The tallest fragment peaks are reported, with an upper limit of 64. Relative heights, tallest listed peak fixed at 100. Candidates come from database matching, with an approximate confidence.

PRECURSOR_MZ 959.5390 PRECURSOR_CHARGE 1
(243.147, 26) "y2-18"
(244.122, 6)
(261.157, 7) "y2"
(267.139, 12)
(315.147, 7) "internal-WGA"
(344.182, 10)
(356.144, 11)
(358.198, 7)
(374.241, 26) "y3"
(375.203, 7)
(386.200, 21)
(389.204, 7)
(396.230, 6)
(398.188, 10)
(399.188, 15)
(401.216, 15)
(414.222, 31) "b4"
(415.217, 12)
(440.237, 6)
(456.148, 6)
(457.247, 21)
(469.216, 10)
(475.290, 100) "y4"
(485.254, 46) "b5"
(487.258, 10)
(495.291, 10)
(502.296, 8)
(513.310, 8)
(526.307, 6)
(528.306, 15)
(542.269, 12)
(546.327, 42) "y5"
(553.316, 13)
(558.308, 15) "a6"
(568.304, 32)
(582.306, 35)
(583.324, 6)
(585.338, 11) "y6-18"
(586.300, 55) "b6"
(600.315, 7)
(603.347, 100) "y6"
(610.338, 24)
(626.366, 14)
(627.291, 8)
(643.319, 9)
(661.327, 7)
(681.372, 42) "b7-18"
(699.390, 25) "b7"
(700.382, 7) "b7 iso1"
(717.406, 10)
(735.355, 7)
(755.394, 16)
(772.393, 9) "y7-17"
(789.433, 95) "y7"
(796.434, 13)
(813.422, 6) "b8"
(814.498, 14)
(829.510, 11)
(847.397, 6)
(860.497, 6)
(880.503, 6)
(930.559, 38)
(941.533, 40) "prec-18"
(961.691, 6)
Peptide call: AVWGATLNK (0.99)
PTMs: none | Formula: C44H70N12O12 | Precursor mass error: +8.4 ppm | Cleavages seen: 7 of 8 | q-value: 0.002 | Source protein: Serine-threonine kinase receptor-associated protein (STRAP, Q9Y3F4) | Location: 61-69 | Species: Homo sapiens | Neutral mass: 958.532 Da | Order not fixed by the main ion series: A1-V2

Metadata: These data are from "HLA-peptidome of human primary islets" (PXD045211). This one is from Homo sapiens. Islets lysed by bead beating in IGEPAL buffer; HLA-I complexes immunoprecipitated with W6/32 beads, peptides acid-eluted, 5 kDa filtered, C18 cleaned; nanoElute Aurora C18 60 min gradient on timsTOF SCP, DDA-PASEF. Recorded for this sample: material: pancreatic islets; clinical group: non-diabetic donor; treatment: none (untreated); extract: HLA class I-bound peptides (W6/32 immunoprecipitation). Prep note: protease digestion skipped. These spectra were measured on timsTOF SCP.